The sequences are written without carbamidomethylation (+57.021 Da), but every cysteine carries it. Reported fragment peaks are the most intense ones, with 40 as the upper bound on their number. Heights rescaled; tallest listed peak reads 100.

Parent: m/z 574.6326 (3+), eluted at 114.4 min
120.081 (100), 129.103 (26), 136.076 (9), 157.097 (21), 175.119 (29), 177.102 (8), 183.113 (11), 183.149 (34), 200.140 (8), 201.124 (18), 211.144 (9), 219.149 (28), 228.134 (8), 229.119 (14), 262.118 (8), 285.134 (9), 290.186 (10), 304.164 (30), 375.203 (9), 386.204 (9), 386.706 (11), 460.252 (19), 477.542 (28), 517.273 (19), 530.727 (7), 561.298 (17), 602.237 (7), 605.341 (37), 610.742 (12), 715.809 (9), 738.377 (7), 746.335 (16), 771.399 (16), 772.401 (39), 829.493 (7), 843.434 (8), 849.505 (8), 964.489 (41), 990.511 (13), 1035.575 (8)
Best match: VFNIFHPFDPVAYR (high, 90%)
Modifications: none
Molecular formula: C85H116N20O19
Calculated monoisotopic mass: 1720.8726 Da
Precursor error: +2.0 ppm
Cleavages seen: 4 of 13
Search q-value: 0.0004
Protein match: Phospholipase DDHD2 (NEMVEDRAFT_v1g117655, A7SGQ9)
Location: 545-558
Protein's organism: Nematostella vectensis
Measured neutral mass: 1720.876 Da
Residues whose order the peaks leave open: V1-F2, N3-H6, P7-D9, P10-Y13
Ions assigned: 120.081 imm(F), 964.489 y8, 605.341 y5, 175.119 y1, 219.149 a2, 375.203 int FNI, 136.076 imm(Y), 738.377 y12²⁺

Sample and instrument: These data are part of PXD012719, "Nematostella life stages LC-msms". Sample from Nematostella vectensis. Protein cleavage by trypsin. How were the spectra acquired? On Q Exactive, using HCD.